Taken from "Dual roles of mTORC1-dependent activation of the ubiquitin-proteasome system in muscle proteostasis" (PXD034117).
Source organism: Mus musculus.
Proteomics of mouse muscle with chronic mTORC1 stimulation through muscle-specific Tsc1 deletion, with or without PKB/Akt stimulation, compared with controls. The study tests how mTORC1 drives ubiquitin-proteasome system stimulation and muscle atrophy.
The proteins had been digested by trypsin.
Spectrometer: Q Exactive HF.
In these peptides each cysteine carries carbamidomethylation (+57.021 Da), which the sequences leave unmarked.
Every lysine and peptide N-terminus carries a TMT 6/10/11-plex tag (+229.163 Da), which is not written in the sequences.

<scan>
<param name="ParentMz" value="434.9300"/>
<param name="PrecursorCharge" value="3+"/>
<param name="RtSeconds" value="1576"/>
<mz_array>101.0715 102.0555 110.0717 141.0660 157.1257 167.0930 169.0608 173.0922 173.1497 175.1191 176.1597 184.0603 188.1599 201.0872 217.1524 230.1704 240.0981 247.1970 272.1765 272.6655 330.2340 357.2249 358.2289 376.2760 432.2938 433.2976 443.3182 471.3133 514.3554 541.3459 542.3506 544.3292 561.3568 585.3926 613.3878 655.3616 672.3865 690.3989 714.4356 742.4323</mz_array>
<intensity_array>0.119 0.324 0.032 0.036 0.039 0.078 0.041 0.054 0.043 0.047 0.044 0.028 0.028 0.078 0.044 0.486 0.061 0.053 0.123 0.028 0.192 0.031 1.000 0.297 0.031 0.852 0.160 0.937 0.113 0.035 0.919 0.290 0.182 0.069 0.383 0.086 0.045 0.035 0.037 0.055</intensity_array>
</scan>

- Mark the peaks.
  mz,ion
376.2760,y1 +K
433.2976,y2 +G
217.1524,y2 2+
561.3568,y3 +Q
690.3989,y4 +E
358.2289,b1 +Q
471.3133,b2 +L
542.3506,b3 +A
613.3878,b4 +A
742.4323,b5 +E
544.3292,y3-NH3
272.6655,y3-NH3 2+
672.3865,y4-H2O
330.2340,a1
443.3182,a2
514.3554,a3
585.3926,a4
714.4356,a5
173.0922,int. AE-CO
201.0872,int. AE
101.0715,Imm-Q
102.0555,Imm-E
230.1704,intact tag

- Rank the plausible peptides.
  1. QLAAEQGK (0.90)

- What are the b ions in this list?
  b1, b2, b3, b4 and b5.

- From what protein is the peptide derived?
  Electron transfer flavoprotein-ubiquinone oxidoreductase, mitochondrial (Etfdh, Q921G7), residues 88 to 95.